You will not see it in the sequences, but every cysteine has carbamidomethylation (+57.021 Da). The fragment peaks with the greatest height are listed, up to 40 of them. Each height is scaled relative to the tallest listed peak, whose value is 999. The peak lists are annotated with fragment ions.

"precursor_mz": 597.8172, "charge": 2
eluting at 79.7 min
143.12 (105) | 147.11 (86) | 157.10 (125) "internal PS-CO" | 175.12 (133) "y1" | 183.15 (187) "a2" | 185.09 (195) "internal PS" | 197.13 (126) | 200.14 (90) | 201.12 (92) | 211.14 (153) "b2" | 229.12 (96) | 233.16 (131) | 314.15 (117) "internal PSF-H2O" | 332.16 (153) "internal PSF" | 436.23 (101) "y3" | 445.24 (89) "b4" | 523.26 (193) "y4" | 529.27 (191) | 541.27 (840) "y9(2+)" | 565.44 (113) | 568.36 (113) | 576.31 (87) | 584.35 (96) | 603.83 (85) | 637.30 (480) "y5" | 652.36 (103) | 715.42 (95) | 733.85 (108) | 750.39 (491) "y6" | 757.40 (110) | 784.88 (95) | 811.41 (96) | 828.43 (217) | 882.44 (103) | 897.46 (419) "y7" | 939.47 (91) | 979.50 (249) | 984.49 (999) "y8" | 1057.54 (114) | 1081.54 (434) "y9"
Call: IPSFLNSFNR
P(correct): 99%
Not ruled out: none in contention
Modifications: none | Molecular formula: C55H83N15O15 | Calculated monoisotopic mass: 1193.6193 Da | Mass error: +0.5 ppm | Bonds covered: 8 of 9 | Protein: Unhealthy ribosome biogenesis protein 2 homolog (URB2, Q14146) | Protein positions: 1389-1398 | Protein's organism: Homo sapiens | Measured neutral mass: 1193.620 Da | Residues whose order the peaks leave open: F8-N9

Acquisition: Taxon: Homo sapiens. The sample: strain: NB4; material: cells; medium: RPMI-1640; method: label-free nanoLC-MS/MS, Q Exactive, Top10 HCD. How were the ions fragmented? By HCD.